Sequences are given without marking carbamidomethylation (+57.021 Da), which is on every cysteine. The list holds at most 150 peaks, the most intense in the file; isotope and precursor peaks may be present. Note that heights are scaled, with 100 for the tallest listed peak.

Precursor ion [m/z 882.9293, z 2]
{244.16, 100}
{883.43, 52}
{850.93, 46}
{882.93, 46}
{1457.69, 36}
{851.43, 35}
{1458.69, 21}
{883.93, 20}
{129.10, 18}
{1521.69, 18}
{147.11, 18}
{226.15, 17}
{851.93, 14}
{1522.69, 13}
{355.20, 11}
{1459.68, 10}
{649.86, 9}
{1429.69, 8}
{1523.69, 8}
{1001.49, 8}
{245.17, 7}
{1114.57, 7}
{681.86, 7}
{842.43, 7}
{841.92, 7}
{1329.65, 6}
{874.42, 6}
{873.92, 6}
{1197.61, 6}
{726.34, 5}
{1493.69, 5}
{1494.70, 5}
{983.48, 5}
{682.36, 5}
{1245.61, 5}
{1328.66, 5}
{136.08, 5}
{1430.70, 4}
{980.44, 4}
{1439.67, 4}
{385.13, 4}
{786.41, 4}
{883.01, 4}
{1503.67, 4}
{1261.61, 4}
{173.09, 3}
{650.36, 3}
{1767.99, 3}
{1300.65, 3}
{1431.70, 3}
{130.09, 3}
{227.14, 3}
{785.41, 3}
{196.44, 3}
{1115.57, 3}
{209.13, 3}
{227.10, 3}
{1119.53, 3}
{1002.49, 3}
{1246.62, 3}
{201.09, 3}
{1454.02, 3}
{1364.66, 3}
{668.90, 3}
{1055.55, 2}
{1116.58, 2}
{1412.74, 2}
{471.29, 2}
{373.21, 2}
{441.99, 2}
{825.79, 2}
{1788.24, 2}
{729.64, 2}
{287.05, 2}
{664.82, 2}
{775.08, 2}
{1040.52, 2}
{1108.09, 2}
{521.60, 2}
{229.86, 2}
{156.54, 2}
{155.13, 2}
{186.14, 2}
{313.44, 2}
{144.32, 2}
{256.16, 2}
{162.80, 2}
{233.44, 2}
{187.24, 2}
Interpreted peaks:
mz,ion
129.10,y1-H2O
130.09,y1-NH3
147.11,y1
173.09,a2
201.09,b2
226.15,y2-H2O
227.10,internal-EP
227.14,y2-NH3
244.16,y2
245.17,y2 13C
355.20,y3-H2O
373.21,y3
385.13,b4-H2O
649.86,y11-CH4SO++
650.36,y11-CH4SO++ 13C
681.86,y11++
682.36,y11++ 13C
785.41,b7
850.93,prec-CH4SO++
851.43,prec-CH4SO++ 13C
851.93,prec-CH4SO++ 13C2
873.92,prec-H2O++
874.42,prec-H2O++ 13C
882.93,prec++
883.43,prec++ 13C
883.93,prec++ 13C2
980.44,y8
983.48,b9-H2O
1001.49,b9
1002.49,b9 13C
1114.57,b10
1115.57,b10 13C
1116.58,b10 13C2
1197.61,b11-CH4SO
1261.61,b11
1328.66,b12-CH4SO
1457.69,b13-CH4SO
1458.69,b13-CH4SO 13C
1493.69,a13
1494.70,a13 13C
1503.67,b13-H2O
1521.69,b13
1522.69,b13 13C
1523.69,b13 13C2
Proposed sequence: EASDLLRSELM[Oxidation]MEPK
Confidence: 75%
Competing matches: EASDLLRSELMM[Oxidation]EPK, probability 25%
From protein: EF-hand domain-containing protein (A0A671W847)
Organism: Sparus aurata

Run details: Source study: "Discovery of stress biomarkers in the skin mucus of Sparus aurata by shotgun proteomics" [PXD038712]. Organism of origin: Sparus aurata. Sample details: material: skin mucus; treatment: hypoxia. Protein cleavage by trypsin. Measurements were performed with Q Exactive as the instrument.